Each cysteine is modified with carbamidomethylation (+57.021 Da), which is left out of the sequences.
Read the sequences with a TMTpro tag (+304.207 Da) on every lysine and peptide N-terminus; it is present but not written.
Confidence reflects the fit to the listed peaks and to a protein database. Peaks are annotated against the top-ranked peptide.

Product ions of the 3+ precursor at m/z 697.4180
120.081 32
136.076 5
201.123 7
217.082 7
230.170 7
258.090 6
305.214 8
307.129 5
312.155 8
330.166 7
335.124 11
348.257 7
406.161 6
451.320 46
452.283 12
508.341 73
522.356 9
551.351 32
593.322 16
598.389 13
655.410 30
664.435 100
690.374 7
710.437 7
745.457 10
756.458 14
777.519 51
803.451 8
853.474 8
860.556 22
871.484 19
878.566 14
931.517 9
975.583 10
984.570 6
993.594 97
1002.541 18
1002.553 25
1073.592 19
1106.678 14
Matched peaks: 664.435 -> b3; 993.594 -> b6; 508.341 -> y2; 777.519 -> b4; 451.320 -> y1; 551.351 -> b2; 120.081 -> immonium F; 655.410 -> y3; 860.556 -> b5-H2O; 871.484 -> y5; 756.458 -> y4; 878.566 -> b5; 1106.678 -> b7; 452.283 -> b1; 975.583 -> b6-H2O; 312.155 -> internal ITD-H2O; 305.214 -> intact tag; 853.474 -> y5-H2O; 330.166 -> internal ITD; 217.082 -> internal TD; 984.570 -> y6
Candidate: FVLITDILDTFGK
Assignment confidence: firm
Modifications: only the fixed ones
Elemental formula: C87[13C]14H162N16[15N]4O26
Calculated monoisotopic mass: 2089.2320 Da
Mass error: +0.1 ppm
Explained intensity: 76%
Species: Rattus norvegicus

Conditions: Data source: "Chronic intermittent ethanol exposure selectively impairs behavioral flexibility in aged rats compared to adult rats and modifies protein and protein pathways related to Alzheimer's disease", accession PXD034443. Organism of origin: Rattus norvegicus. Conditions of this sample: material: hippocampus; time: young adult (8 weeks old at start); tmt mix: ethanol gavage and water gavage rats; fraction: 24. The protein sample was treated with trypsin for digestion. Instrument = Q Exactive HF.